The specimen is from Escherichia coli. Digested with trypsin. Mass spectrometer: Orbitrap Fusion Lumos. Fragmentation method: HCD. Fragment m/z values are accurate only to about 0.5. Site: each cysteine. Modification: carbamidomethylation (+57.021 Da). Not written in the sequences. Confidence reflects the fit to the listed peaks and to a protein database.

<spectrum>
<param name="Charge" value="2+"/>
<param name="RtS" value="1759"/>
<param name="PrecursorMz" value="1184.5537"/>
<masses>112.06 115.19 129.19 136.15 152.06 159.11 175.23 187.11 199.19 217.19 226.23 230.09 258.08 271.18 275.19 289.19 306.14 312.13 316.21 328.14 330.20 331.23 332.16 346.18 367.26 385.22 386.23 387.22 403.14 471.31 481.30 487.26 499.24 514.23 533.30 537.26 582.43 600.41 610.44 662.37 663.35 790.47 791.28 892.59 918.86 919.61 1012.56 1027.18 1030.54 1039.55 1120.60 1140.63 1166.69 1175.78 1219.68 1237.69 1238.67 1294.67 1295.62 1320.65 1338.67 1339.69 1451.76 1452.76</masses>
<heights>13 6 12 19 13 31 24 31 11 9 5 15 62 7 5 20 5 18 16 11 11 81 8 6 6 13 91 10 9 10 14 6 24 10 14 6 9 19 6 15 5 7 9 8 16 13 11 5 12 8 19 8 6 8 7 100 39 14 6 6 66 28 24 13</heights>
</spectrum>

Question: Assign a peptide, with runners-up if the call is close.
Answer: SVESEPCKITPTFTEESDGVR - confident, 99%

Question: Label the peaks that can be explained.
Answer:
| m/z | ion |
|---|---|
| 175.23 | y1 +R |
| 331.23 | y3 +GV |
| 533.30 | y5 +SD |
| 662.37 | y6 +E |
| 791.28 | y7 +E |
| 892.59 | y8 +T |
| 1039.55 | y9 +F |
| 1140.63 | y10 +T |
| 1237.69 | y11 +P |
| 1338.67 | y12 +T |
| 1451.76 | y13 +I |
| 790.47 | y14++ +K |
| 1027.18 | y18++ |
| 187.11 | b2 +SV |
| 316.21 | b3 +E |
| 403.14 | b4 +S |
| 1030.54 | b9 |
| 1219.68 | y11-H2O |
| 610.44 | y11-H2O++ |
| 1320.65 | y12-H2O |
| 385.22 | b4-H2O |
| 514.23 | b5-H2O |
| 1012.56 | b9-H2O |
| 159.11 | a2 |
| 1175.78 | parent-H2O++ |
| 663.35 | y6 isotope |
| 1238.67 | y11 isotope |
| 1339.69 | y12 isotope |
| 1452.76 | y13 isotope |

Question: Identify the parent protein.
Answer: UPF0381 protein YfcZ (yfcZ, P0AD33), residues 53 to 73.